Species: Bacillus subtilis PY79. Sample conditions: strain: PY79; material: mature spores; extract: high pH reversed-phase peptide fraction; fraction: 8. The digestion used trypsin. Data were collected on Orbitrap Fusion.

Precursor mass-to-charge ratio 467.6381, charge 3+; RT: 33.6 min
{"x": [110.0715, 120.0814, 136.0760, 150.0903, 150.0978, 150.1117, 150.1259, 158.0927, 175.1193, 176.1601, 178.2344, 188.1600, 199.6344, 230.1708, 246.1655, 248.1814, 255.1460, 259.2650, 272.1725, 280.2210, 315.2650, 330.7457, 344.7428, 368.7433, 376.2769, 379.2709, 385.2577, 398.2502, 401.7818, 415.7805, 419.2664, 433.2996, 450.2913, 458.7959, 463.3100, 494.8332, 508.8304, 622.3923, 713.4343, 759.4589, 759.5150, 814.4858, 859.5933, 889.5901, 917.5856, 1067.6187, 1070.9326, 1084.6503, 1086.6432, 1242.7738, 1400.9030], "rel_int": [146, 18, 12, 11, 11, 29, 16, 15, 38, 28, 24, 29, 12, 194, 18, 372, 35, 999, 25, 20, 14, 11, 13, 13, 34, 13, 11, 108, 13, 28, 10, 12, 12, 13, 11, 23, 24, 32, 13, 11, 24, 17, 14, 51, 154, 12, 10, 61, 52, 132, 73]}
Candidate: [+229.1629]-K[+229.1629]TAASVIPR 90%
Mods: a TMT 6/10/11-plex tag on the N-terminus and a TMT 6/10/11-plex tag on K1
Molecular formula: C57[13C]8H115N15[15N]2O16
Precursor mass error: +0.6 ppm
Matched intensity: 24%
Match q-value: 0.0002
From protein: Uncharacterized lipoprotein YutC (yutC, O32128)
Residues: 129-137
Organism: Bacillus subtilis
Ion assignments: 230.1708 (whole tag) | 917.5856 (b5) | 1400.9030 (precursor) | 889.5901 (a5) | 175.1193 (y1) | 255.1460 (y2-NH3) | 415.7805 (b4 2+) | 272.1725 (y2) | 759.5150 (b3) | 508.8304 (b6 2+) | 814.4858 (y8) | 158.0927 (y1-NH3) | 344.7428 (b2 2+) | 713.4343 (y7) | 450.2913 (b5-H2O 2+) | 385.2577 (y3)